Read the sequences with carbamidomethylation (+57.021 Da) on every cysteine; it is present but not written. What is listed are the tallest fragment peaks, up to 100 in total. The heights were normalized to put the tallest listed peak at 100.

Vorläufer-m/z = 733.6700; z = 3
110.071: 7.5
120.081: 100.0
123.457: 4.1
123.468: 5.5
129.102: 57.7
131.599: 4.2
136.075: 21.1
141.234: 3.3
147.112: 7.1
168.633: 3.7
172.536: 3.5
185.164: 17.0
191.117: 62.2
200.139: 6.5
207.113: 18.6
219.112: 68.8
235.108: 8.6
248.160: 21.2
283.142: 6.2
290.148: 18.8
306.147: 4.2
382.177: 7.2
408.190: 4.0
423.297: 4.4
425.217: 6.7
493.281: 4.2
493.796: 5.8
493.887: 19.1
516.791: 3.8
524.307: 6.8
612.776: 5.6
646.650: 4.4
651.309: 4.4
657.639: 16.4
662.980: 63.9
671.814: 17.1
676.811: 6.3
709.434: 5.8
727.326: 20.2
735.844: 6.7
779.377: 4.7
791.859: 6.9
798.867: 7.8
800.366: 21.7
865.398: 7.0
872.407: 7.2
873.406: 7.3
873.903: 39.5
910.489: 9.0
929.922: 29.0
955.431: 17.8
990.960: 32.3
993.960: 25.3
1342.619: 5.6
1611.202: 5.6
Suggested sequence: FAAYFQ[Deamidated]QGDMESNGKYITK (0.95); else FAAYFQQ[Deamidated]GDMESNGKYITK (0.05)
Same sequence; the site is what is uncertain.
Precursor mass error: -4.9 ppm | Intensity explained: 65% | Bonds covered: 10 of 18 | Protein match: Glucose-6-phosphate isomerase (GPI, P06744) | Position in protein: 348-366 | Taxon: Homo sapiens | Precursor neutral mass: 2197.988 Da
What each peak is (best match): {"F immonium": 120.081, "b2": 219.112, "a2": 191.117, "y1-H2O": 129.102, "y15^2": 873.903, "y17^2": 990.960, "y14^2": 800.366, "y2": 248.160, "Y immonium": 136.075, "y13-NH3^2": 727.326, "b3": 290.148, "internal AY-CO": 207.113, "y16^2": 955.431, "y12^2": 671.814, "y8": 910.489, "internal AY": 235.108, "internal AYF": 382.177, "y1": 147.112, "y15-NH3^2": 865.398, "y14-NH3^2": 791.859, "y4": 524.307, "y13^2": 735.844, "y12": 1342.619}

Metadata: The analysed material came from Homo sapiens. The sample: clinical group: acute myeloid leukemia; method: Q Exactive LC-MS/MS. Proteins were digested with trypsin. Dissociation method: HCD.